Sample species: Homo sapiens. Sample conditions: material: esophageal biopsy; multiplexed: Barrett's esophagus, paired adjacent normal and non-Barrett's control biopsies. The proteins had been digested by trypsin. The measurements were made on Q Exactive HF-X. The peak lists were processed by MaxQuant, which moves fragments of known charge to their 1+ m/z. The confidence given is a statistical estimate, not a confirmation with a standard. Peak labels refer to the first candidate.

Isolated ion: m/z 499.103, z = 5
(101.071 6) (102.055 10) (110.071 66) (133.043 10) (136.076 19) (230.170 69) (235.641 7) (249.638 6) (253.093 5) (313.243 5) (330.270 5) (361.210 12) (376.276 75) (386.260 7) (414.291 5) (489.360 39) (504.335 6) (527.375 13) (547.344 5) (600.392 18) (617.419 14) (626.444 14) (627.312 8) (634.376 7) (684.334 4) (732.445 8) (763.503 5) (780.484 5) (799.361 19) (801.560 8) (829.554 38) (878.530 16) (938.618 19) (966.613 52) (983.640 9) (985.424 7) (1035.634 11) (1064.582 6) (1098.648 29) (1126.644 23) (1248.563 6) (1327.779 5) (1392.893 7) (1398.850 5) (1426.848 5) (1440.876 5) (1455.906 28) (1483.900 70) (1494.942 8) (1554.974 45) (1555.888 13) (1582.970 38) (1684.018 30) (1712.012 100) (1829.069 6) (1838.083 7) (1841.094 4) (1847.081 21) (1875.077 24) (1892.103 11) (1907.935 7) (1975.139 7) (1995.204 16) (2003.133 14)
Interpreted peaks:
m/z 376.28: y1 +K[+229.1629]
m/z 489.36: y2 +I
m/z 617.42: y3 +Q
m/z 780.48: y4 +Y
m/z 829.55: b3 +[+229.1629]-LK[+229.1629]E
m/z 966.61: b4 +H
m/z 1126.64: b5 +C[+57.0215]
m/z 1483.90: b6 +K[+229.1629]
m/z 1582.97: b7 +V
m/z 1712.01: b8 +E
m/z 1875.08: b9 +Y
m/z 2003.13: b10 +Q
m/z 600.39: y3-NH3
m/z 801.56: a3
m/z 938.62: a4
m/z 1098.65: a5
m/z 1455.91: a6
m/z 1554.97: a7
m/z 1684.02: a8
m/z 1847.08: a9
m/z 1975.14: a10
m/z 101.07: Imm-Q
m/z 102.06: Imm-E
m/z 110.07: Imm-H
m/z 133.04: Imm-C(cam)
m/z 136.08: Imm-Y
m/z 230.17: whole tag
Leading candidate: [+229.1629]-LK[+229.1629]EHC[+57.0215]K[+229.1629]VEYQIK[+229.1629]
Probability correct: 0.99
Modified residues: a TMT 6/10/11-plex tag on the N-terminus, a TMT 6/10/11-plex tag on K2, carbamidomethylation on C5, a TMT 6/10/11-plex tag on K6 and a TMT 6/10/11-plex tag on K12; Chemical formula: C102[13C]16H195N23[15N]4O28S; Calculated mass: 2490.4804 Da; Explained intensity: 75%; Bonds covered: 9 of 11; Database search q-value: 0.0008; Protein match: Carboxymethylenebutenolidase homolog (CMBL, Q96DG6); Location: 194-205; Organism: Homo sapiens; Residues the ladder does not order: L1-E3